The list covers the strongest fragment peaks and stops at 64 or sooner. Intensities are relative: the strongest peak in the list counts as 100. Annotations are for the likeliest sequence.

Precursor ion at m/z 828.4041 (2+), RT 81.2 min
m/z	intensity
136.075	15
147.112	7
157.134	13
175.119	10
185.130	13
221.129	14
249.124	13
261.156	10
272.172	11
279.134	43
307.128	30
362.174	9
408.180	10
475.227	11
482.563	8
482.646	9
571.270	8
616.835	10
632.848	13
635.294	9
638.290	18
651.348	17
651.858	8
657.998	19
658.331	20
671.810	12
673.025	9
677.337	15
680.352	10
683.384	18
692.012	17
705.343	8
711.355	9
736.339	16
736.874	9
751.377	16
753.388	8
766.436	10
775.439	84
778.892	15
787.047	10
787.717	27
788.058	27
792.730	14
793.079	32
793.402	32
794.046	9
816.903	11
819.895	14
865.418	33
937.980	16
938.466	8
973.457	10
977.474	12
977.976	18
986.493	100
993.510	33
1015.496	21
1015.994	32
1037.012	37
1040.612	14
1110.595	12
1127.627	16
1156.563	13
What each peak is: 136.08: immonium Y; 157.13: a2; 175.12: y1; 185.13: b2; 475.23: y4; 638.29: y5; 671.81: y11++; 736.34: y12++; 751.38: y6; 819.90: prec-NH3++; 865.42: y7; 993.51: y8; 1156.56: y9
Peptide call: ALEDAYKNLYGNER
Assignment confidence: very high
Mods: none; Monoisotopic mass: 1654.7951 Da; Precursor mass error: -0.9 ppm; Bonds covered: 9 of 13; Protein's organism: Enterocloster hominis; Neutral mass: 1654.794 Da; Order taken from the database: A1-L2, D4-A5, G11-E13

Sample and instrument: The sample: material: cell lysate; treatment: vehicle (DMSO); time: 4 h. The digesting enzyme was trypsin. Mass spectrometer used: Orbitrap Fusion.